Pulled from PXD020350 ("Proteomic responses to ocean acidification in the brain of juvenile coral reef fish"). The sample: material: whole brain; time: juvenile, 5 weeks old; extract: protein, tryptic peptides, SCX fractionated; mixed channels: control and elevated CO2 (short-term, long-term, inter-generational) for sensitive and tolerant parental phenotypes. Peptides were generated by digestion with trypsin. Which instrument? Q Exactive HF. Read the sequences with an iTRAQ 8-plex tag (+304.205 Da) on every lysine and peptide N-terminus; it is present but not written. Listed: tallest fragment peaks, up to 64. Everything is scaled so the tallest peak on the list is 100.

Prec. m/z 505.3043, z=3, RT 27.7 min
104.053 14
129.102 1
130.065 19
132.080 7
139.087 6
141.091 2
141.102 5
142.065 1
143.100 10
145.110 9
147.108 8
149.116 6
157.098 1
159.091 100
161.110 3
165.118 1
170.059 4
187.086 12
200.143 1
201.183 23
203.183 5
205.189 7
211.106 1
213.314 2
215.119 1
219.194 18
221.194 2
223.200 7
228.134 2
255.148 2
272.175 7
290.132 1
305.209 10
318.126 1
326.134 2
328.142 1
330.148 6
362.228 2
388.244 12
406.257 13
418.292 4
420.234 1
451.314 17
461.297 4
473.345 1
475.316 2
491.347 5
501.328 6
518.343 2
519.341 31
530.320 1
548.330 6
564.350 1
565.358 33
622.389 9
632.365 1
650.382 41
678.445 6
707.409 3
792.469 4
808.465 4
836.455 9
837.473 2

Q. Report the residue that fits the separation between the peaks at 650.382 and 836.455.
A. The peaks are 186.073 apart, matching tryptophan (W) with residue mass 186.079.

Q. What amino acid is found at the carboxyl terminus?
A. Lysine [K].

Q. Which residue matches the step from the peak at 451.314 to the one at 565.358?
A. A residue mass of 114.043, that of asparagine (N), matches the observed gap of 114.044.

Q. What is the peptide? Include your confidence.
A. TLMWINK (0.99)

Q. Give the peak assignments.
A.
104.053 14 M immonium
129.102 1 ?
130.065 19 ?
132.080 7 ?
139.087 6 ?
141.091 2 ?
141.102 5 ?
142.065 1 ?
143.100 10 ?
145.110 9 ?
147.108 8 ?
149.116 6 ?
157.098 1 ?
159.091 100 W immonium
161.110 3 ?
165.118 1 ?
170.059 4 ?
187.086 12 ?
200.143 1 ?
201.183 23 ?
203.183 5 ?
205.189 7 ?
211.106 1 ?
213.314 2 ?
215.119 1 ?
219.194 18 ?
221.194 2 ?
223.200 7 ?
228.134 2 IN internal
255.148 2 ?
272.175 7 ?
290.132 1 MW-CO internal
305.209 10 whole tag
318.126 1 MW internal
326.134 2 ?
328.142 1 ?
330.148 6 ?
362.228 2 ?
388.244 12 ?
406.257 13 b1
418.292 4 ?
420.234 1 ?
451.314 17 y1
461.297 4 ?
473.345 1 ?
475.316 2 ?
491.347 5 a2
501.328 6 b2-H2O
518.343 2 ?
519.341 31 b2
530.320 1 ?
548.330 6 y2-NH3
564.350 1 ?
565.358 33 y2
622.389 9 a3
632.365 1 b3-H2O
650.382 41 b3
678.445 6 y3
707.409 3 ?
792.469 4 ?
808.465 4 a4
836.455 9 b4
837.473 2 ?

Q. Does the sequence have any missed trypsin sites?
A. No, none.